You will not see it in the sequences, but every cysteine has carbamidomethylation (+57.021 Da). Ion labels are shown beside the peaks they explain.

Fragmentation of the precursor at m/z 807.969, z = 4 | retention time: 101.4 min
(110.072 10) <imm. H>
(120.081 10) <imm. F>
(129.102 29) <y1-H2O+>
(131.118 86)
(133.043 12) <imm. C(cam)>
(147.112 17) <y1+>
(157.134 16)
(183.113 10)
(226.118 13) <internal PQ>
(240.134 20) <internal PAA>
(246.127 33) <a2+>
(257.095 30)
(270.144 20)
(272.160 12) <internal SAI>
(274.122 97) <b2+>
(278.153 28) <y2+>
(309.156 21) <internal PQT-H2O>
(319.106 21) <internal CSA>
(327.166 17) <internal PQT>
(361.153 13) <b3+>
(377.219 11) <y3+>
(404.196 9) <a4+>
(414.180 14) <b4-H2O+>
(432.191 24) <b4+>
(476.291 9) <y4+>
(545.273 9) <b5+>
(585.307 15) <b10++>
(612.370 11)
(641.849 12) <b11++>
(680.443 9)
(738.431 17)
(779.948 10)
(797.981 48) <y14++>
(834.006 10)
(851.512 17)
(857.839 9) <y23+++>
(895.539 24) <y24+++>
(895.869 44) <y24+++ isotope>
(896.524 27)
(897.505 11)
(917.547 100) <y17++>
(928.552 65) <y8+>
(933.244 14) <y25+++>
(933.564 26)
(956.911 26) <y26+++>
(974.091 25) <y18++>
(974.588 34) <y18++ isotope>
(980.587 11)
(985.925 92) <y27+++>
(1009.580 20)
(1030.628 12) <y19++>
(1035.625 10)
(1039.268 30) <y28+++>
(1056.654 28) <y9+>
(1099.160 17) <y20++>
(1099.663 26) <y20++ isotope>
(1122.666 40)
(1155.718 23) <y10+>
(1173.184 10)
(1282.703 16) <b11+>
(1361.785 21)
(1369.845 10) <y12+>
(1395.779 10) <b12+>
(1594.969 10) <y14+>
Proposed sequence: ICSAIINLFHLIPAAPQTLVKPLLEVVMK, 0.99
PTMs: only the fixed ones; Calculated monoisotopic mass: 3227.8542 Da; Precursor neutral mass: 3227.847 Da; Stretches of unproven order: N7-F9, P13-A15, P16-Q17, T18-L19, P22-E25

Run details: The analysed material came from Homo sapiens. Recorded for this sample: extract: K-GG peptide immunoprecipitation; dose: 15 mg protein input. Enzymatic digestion was performed using trypsin. Fragmentation = HCD.